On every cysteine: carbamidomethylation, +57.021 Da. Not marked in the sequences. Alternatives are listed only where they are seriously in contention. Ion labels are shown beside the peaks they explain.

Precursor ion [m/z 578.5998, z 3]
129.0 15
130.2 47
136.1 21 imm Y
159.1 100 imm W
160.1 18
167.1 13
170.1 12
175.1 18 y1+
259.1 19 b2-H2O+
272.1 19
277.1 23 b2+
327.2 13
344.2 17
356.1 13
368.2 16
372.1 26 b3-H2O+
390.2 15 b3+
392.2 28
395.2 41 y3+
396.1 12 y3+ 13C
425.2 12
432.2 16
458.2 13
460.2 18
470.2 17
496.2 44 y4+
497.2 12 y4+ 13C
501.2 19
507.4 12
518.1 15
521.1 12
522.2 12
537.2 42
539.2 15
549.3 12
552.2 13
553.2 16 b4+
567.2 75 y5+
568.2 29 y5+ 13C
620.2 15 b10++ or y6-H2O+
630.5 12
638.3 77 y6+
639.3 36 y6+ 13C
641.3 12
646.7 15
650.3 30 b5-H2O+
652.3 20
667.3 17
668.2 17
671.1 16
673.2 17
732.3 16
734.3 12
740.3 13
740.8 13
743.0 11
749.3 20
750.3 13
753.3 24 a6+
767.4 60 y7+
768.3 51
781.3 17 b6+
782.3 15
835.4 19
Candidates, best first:
#1 EM(+15.99)IYDLWEAATGYR: 0.99
Precursor error: +0.5 ppm | Explained intensity: 49% | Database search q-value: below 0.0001 | Source protein: NAD(P)H-quinone oxidoreductase subunit H (ndhH, Q10VG2) | Precursor neutral mass: 1732.778 Da | Residues the ladder does not order: E1-M2, D5-L6, G12-Y13

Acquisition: The sample comes from Trichodesmium erythraeum IMS101. Sample conditions: strain: IMS101. Digestion was done with trypsin. MS used: Orbitrap Fusion. Expect fragment mass errors of up to 0.5 m/z.